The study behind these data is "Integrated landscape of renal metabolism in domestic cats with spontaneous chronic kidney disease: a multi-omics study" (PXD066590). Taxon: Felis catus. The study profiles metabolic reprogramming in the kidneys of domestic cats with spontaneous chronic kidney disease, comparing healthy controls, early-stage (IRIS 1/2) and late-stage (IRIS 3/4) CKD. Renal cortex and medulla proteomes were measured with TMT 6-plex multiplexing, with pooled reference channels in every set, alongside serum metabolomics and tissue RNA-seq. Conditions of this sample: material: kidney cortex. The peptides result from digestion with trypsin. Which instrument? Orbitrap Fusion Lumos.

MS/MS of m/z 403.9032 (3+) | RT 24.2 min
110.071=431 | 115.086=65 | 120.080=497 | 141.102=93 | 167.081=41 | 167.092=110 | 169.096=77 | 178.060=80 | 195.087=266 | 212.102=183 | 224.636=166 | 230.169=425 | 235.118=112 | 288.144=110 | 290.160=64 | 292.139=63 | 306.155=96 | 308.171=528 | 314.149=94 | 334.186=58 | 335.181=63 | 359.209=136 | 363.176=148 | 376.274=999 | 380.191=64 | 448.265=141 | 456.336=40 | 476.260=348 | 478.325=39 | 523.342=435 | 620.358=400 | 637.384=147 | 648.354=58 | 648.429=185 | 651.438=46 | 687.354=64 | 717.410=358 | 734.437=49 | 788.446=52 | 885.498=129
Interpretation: IGHPAPNFK[+229.1629]
Probability: 0.99
Modifications: a TMT 6/10/11-plex tag on K9; Elemental formula: C54[13C]4H89N14[15N]O13; Bond coverage: 5 of 8; Source protein: Peroxiredoxin-1 (PRDX1, A0ABI8A017); Residues: 23-31; Species: Felis catus; Neutral mass: 1208.688 Da
Peak annotations: 376.27 is y1 +K[+229.1629], 523.34 is y2 +F, 637.38 is y3 +N, 734.44 is y4 +P, 308.17 is b3 +IGH, 476.26 is b5 +PA, 687.35 is b7 +PN, 620.36 is y3-NH3, 717.41 is y4-NH3, 359.21 is y4-NH3++, 788.45 is y5-NH3, 885.50 is y6-NH3, 290.16 is b3-H2O, 448.27 is a5, 141.10 is PA-CO internal, 167.09 is GH-CO internal, 169.10 is PA internal, 195.09 is GH internal, 212.10 is PN internal, 235.12 is HP internal, 292.14 is GHP internal, 306.16 is HPA internal, 363.18 is GHPA internal, 380.19 is PAPN internal, 110.07 is immonium H, 120.08 is immonium F, 230.17 is intact tag